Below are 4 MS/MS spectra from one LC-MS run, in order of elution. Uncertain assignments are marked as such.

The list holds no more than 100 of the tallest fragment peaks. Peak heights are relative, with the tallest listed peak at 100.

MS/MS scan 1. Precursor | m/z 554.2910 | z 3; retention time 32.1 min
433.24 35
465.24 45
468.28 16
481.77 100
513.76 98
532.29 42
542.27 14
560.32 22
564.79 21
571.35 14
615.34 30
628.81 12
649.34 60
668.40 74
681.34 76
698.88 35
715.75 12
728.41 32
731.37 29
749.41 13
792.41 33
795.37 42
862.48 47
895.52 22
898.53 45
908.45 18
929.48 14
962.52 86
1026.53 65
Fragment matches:
532.29: y4
792.41: y6
929.48: y7
465.24: y7^2+
1026.53: y8
513.76: y8^2+
681.34: y11^2+
433.24: y7-64^2+
962.52: y8-64
481.77: y8-64^2+
628.81: y10-18^2+
649.34: y11-64^2+
Hits:
#1 VTVSFTPHLM(ox)PM(ox)IR, 90%
Calculated mass: 1659.8477 Da
Share of listed intensity explained: 58%

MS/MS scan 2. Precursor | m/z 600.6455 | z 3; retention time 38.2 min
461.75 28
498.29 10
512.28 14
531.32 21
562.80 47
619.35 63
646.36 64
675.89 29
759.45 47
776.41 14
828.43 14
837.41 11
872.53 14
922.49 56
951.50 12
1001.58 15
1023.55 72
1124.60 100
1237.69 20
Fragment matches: none made
Hits: unidentified

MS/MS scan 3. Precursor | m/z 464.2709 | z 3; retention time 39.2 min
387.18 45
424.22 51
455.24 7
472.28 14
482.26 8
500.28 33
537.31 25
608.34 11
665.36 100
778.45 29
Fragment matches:
424.22: y4
537.31: y5
608.34: y6
665.36: y7
778.45: y8
500.28: b5
482.26: b5-18
472.28: a5
Hits:
#1 LSDAILLGAIGGYK, 90%
Calculated mass: 1389.7868 Da
Share of listed intensity explained: 84%

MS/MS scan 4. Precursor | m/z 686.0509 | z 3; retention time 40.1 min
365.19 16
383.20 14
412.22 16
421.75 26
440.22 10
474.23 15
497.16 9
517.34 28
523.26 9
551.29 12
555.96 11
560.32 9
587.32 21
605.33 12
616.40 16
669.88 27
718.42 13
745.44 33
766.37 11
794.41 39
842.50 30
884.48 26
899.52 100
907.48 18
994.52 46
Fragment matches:
517.34: y5
616.40: y6
745.44: y7
842.50: y8
421.75: y8^2+
899.52: y9
605.33: b5
718.42: b6
474.23: b4-18
587.32: b5-18
Hits:
#1 YNITLLPGDGIGPEVISVAK, 90%
Calculated mass: 2055.1252 Da
Share of listed intensity explained: 52%

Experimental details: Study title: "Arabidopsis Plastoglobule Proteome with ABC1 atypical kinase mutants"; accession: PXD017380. Source species: Arabidopsis thaliana. Protease for the digest: trypsin. MS/MS acquired on Q Exactive.